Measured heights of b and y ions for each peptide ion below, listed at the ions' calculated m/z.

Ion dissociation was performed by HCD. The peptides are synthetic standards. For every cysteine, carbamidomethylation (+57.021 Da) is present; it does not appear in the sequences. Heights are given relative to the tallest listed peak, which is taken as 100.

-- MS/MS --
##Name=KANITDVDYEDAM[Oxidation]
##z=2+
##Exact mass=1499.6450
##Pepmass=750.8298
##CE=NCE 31
166.053 : 100 (y1)
200.139 : 4 (b2)
237.090 : 43 (y2)
314.182 : 4 (b3)
352.117 : 13 (y3)
371.708 : 1 (b7^2+)
427.266 : 12 (b4)
429.222 : 1 (b8^2+)
481.160 : 3 (y4)
510.753 : 1 (b9^2+)
528.314 : 8 (b5)
575.275 : 1 (b10^2+)
632.788 : 1 (b11^2+)
643.341 : 15 (b6)
644.223 : 2 (y5)
742.409 : 19 (b7)
759.250 : 1 (y6)
857.436 : 30 (b8)
1020.500 : 11 (b9)
1149.542 : 7 (b10)
1264.569 : 13 (b11)
1335.606 : 6 (b12)

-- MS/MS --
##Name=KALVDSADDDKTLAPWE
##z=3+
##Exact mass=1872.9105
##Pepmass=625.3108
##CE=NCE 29
148.060 : 100 (y1)
313.223 : 7 (b3)
334.140 : 21 (y2)
412.292 : 15 (b4)
431.193 : 51 (y3)
502.230 : 8 (y4)
527.319 : 10 (b5)
614.351 : 5 (b6)
615.314 : 9 (y5)
630.309 : 6 (b12^2+)
685.388 : 8 (b7)
686.851 : 12 (b13^2+)
722.370 : 51 (b14^2+)
770.896 : 18 (b15^2+)
800.415 : 9 (b8)
863.936 : 20 (b16^2+)
915.442 : 5 (b9)
1030.469 : 8 (b10)

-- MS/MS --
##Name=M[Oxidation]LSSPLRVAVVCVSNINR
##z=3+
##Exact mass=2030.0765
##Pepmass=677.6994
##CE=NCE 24
175.119 : 27 (y1)
261.127 : 79 (b2)
289.162 : 13 (y2)
348.159 : 20 (b3)
431.714 : 27 (y7^2+)
450.752 : 18 (b8^2+)
481.248 : 15 (y8^2+)
486.271 : 39 (b9^2+)
516.289 : 21 (y4)
535.805 : 54 (b10^2+)
585.339 : 33 (b11^2+)
603.321 : 100 (y5)
702.389 : 68 (y6)
798.954 : 21 (y14^2+)
842.470 : 17 (y15^2+)
862.420 : 71 (y7)
885.986 : 62 (y16^2+)
961.488 : 38 (y8)
971.534 : 19 (b9)
1060.557 : 15 (y9)
1070.603 : 29 (b10)
1169.671 : 11 (b11)

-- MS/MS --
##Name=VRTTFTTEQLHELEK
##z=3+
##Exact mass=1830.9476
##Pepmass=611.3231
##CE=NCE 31
147.113 : 69 (y1)
256.177 : 6 (b2)
276.155 : 17 (y2)
303.174 : 3 (b5^2+)
328.174 : 35 (y5^2+)
353.698 : 11 (b6^2+)
357.224 : 3 (b3)
384.716 : 16 (y6^2+)
389.239 : 25 (y3)
404.222 : 4 (b7^2+)
448.745 : 9 (y7^2+)
458.272 : 24 (b4)
468.743 : 9 (b8^2+)
513.267 : 11 (y8^2+)
518.282 : 39 (y4)
532.772 : 10 (b9^2+)
563.791 : 16 (y9^2+)
589.314 : 8 (b10^2+)
605.341 : 96 (b5)
614.314 : 6 (y10^2+)
655.341 : 100 (y5)
657.844 : 40 (b11^2+)
687.849 : 3 (y11^2+)
706.388 : 52 (b6)
722.365 : 80 (b12^2+)
768.425 : 59 (y6)
778.907 : 39 (b13^2+)
788.896 : 4 (y13^2+)
807.436 : 40 (b7)
843.428 : 57 (b14^2+)
896.484 : 31 (y7)
936.479 : 43 (b8)
1025.526 : 24 (y8)
1064.537 : 35 (b9)
1126.574 : 12 (y9)
1177.621 : 25 (b10)
1227.622 : 2 (y10)